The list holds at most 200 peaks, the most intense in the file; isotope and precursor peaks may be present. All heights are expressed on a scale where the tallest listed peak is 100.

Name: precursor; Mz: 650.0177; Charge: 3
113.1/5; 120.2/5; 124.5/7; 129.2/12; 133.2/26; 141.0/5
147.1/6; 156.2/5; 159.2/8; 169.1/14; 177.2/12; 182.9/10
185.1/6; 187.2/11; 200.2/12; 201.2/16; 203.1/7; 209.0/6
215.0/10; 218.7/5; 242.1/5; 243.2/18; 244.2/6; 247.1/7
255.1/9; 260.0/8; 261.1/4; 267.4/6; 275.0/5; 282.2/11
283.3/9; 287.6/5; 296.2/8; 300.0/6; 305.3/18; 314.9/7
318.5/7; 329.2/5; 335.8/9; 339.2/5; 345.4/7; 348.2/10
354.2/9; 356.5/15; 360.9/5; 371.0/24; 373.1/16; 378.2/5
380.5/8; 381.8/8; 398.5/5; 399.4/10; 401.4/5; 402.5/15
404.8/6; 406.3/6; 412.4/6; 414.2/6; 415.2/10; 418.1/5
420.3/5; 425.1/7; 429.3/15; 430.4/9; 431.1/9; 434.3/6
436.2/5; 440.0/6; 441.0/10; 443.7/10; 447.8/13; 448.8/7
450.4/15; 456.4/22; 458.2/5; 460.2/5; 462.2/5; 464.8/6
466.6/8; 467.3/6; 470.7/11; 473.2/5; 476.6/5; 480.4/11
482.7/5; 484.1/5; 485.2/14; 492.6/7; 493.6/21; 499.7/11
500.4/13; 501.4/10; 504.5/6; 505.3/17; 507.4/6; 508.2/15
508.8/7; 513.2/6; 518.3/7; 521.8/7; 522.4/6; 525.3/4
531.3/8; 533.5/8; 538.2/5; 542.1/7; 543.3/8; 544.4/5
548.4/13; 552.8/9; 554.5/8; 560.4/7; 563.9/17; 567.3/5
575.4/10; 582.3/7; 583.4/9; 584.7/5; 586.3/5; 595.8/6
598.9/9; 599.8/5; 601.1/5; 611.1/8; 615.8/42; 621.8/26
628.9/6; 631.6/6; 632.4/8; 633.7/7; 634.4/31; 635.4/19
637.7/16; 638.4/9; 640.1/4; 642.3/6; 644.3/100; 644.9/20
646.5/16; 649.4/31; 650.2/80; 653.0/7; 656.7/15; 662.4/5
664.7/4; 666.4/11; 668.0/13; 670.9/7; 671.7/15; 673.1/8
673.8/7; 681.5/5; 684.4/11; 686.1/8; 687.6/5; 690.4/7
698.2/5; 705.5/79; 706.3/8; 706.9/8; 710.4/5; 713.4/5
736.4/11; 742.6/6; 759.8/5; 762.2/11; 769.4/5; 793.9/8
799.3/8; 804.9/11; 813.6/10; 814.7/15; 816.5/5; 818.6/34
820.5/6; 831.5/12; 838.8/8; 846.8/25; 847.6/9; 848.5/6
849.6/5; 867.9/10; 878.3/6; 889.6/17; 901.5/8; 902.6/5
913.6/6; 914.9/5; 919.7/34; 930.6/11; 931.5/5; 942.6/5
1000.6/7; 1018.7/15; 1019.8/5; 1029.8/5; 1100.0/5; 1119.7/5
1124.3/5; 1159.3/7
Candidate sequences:
1) GANQLFSLVVTIAEAETGK (confidence 99%)
Mods: none; Molecular formula: C86H142N22O29; Precursor mass error: -0.0 ppm; Intensity explained: 23%; Bond coverage: 12 of 18; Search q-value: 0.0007; Measured neutral mass: 1947.031 Da; Residues the ladder does not order: G1-N3, Q4-S7, T17-G18
Marked peaks: 120.2 -> immonium F, 129.2 -> b2 or y1-H2O, 147.1 -> y1, 187.2 -> y2-NH3, 243.2 -> b3, 305.3 -> y3, 434.3 -> y4, 505.3 -> y5, 615.8 -> y12^2+, 634.4 -> y6, 644.3 -> precursor-H2O^3+, 705.5 -> y7, 706.3 -> y7 M+1, 813.6 -> b8-H2O or b16-H2O^2+, 818.6 -> y8, 831.5 -> b8, 919.7 -> y9, 930.6 -> b9, 931.5 -> b9 M+1, 1018.7 -> y10, 1019.8 -> y10 M+1, 1029.8 -> b10

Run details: Taxon: Methylorubrum extorquens PA1. Recorded for this sample: strain: PA1; material: bacterial cells; setting: in planta (Arabidopsis thaliana phyllosphere). The digest was prepared with trypsin. Note that the data were acquired on Orbitrap Fusion with HCD fragmentation. Fragment tolerance: 0.5 m/z.